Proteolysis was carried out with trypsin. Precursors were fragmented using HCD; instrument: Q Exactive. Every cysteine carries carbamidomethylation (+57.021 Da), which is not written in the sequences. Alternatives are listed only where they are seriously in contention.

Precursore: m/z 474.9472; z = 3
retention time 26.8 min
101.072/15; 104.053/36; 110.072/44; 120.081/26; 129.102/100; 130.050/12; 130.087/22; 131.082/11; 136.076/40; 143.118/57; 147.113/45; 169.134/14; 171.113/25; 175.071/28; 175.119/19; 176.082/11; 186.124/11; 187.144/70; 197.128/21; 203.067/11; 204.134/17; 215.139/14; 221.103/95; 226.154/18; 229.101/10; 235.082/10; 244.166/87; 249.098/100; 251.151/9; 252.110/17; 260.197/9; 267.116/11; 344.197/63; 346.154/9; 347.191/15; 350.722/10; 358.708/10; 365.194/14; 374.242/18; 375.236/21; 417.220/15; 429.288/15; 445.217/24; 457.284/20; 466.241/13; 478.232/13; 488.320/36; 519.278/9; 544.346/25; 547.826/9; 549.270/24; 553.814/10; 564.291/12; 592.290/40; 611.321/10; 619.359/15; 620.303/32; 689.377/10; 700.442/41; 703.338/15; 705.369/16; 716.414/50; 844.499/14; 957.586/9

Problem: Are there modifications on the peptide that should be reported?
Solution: No, none.

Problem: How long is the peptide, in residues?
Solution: 12 amino acid residues.

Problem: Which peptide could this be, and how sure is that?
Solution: TLNHLKPMLLSR (99%)

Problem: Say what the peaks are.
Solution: y1 at 175.119, y3 at 375.236, y4 at 488.320, y5 at 619.359, y6 at 716.414, y6^2 at 358.708, y7 at 844.499, y8 at 957.586, y9^2 at 547.826, b2 at 215.139, b4 at 466.241, b2-H2O at 197.128, a2 at 187.144, int LNH at 365.194, immonium M at 104.053, immonium H at 110.072
Looks chimeric with: MNKSELVAAMAEK [z=3] - y1 at 147.113, y3 at 347.191, y4 at 478.232, y5 at 549.270, y6 at 620.303